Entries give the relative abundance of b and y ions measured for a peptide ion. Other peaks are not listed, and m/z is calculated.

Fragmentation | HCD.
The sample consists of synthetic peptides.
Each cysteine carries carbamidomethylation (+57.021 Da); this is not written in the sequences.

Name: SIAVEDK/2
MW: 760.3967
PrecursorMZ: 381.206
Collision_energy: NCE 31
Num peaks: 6
147.113 46 y1
201.123 57 b2
262.140 100 y2
391.182 36 y3
490.251 22 y4
561.288 74 y5

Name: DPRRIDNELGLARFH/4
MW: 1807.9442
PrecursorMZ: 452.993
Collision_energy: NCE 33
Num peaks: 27
156.077 69 y1
230.127 1 y3++
263.148 1 b4++
265.645 16 y4++
303.145 11 y2
319.690 100 b5++
322.187 21 y5++
332.833 1 b8+++
350.698 26 y6++
407.240 13 y7++
427.230 64 b11+++
434.225 12 b7++
459.246 18 y3
471.761 2 y8++
480.928 1 y12+++
498.746 17 b8++
502.943 3 b13+++
528.783 5 y9++
530.283 69 y4
555.289 2 b9++
583.799 7 b10++
586.296 1 y10++
638.373 1 b5
640.341 1 b11++
643.367 12 y5
700.389 36 y6
813.473 4 y7

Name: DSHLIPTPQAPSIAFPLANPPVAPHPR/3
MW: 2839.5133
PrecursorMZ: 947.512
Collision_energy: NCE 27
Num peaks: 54
272.172 9 y2
340.125 33 b3
387.224 5 y7++
409.231 2 y3
435.751 66 y8++
453.209 85 b4
492.772 7 y9++
495.256 16 b9++
506.283 14 y4
528.291 2 y10++
530.775 6 b10++
566.293 100 b5
577.320 10 y5
579.301 3 b11++
584.833 1 y11++
622.817 4 b12++
633.359 43 y12++
663.346 2 b6
676.389 2 y6
679.359 8 b13++
706.893 13 y13++
714.878 30 b14++
742.412 2 y14++
764.394 9 b7
773.442 21 y7
788.412 19 b15++
836.938 12 b16++
870.494 100 y8
890.996 9 y17++
893.480 4 b17++
926.515 4 y18++
928.999 5 b18++
984.537 41 y9
986.020 4 b19++
989.505 6 b9
1034.547 2 b20++
1039.071 24 y20++
1055.574 18 y10
1060.542 22 b10
1089.595 3 y21++
1138.121 76 y22++
1168.659 7 y11
1194.663 14 y23++
1244.627 4 b12
1251.205 3 y24++
1265.711 59 y12
1357.711 3 b13
1412.780 9 y13
1428.748 14 b14
1483.817 7 y14
1575.817 26 b15
1780.986 7 y17
1856.990 2 b18
1971.033 5 b19

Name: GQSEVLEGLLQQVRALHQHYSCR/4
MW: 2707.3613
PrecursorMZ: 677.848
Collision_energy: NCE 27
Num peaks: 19
186.087 34 b2
273.119 8 b3
501.230 6 b5
561.615 6 y13+++
599.309 8 y14+++
614.314 4 b6
637.004 4 y15+++
656.011 48 y16+++
699.025 47 y17+++
736.720 91 y18+++
769.420 9 b14++
769.743 46 y19+++
812.757 20 y20+++
841.768 100 y21+++
884.454 4 y22+++
898.460 9 y14++
983.513 21 y16++
1048.034 13 y17++
1104.576 9 y18++

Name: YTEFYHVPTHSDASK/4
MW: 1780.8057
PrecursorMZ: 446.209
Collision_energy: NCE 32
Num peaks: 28
147.113 27 y1
234.145 21 y2
249.121 20 y7+++
265.118 10 b2
305.182 22 y3
322.654 23 y6++
360.181 10 y10+++
373.177 9 y7++
394.161 3 b3
414.535 5 y11+++
420.209 10 y4
421.704 46 y8++
463.558 8 y12+++
471.238 16 y9++
506.572 4 y13+++
507.241 43 y5
539.767 21 y10++
540.255 12 y14+++
541.229 3 b4
621.299 12 y11++
644.300 25 y6
694.833 20 y12++
745.348 15 y7
759.355 7 y13++
841.352 3 b6
842.400 100 y8
941.469 19 y9
1078.528 4 y10

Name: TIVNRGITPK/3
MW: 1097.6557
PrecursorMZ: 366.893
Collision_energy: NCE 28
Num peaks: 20
147.113 8 y1
215.139 8 b2
244.166 40 y2
314.207 1 b3
321.190 2 b6++
336.214 1 y6++
345.213 5 y3
377.732 1 b7++
393.235 10 y7++
428.250 1 b4
428.256 1 b8++
442.769 100 y8++
499.311 16 y9++
515.319 4 y5
641.373 28 b6
671.420 1 y6
754.457 5 b7
785.463 2 y7
855.505 1 b8
884.531 1 y8

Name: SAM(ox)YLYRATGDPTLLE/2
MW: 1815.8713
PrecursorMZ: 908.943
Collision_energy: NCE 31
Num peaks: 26
148.060 19 y1
159.076 6 b2
261.145 48 y2
306.112 25 b3
374.229 4 y3
469.175 12 b4
486.734 2 b8++
537.258 4 b9++
572.329 18 y5
582.259 11 b5
623.282 14 b11++
671.808 4 b12++
722.332 11 b13++
745.323 4 b6
778.874 5 b14++
901.424 14 b7
972.461 14 b8
1072.563 6 y10
1073.508 23 b9
1130.530 12 b10
1235.627 11 y11
1245.557 100 b11
1348.711 5 y12
1443.657 19 b13
1511.774 5 y13
1556.741 13 b14

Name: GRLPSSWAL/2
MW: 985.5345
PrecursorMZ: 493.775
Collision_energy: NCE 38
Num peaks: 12
132.102 100 y1
203.139 51 y2
214.130 22 b2
327.214 19 b3
389.218 2 y3
392.709 3 b7++
424.267 2 b4
428.227 3 b8++
511.299 27 b5
598.331 97 b6
784.410 64 b7
855.447 28 b8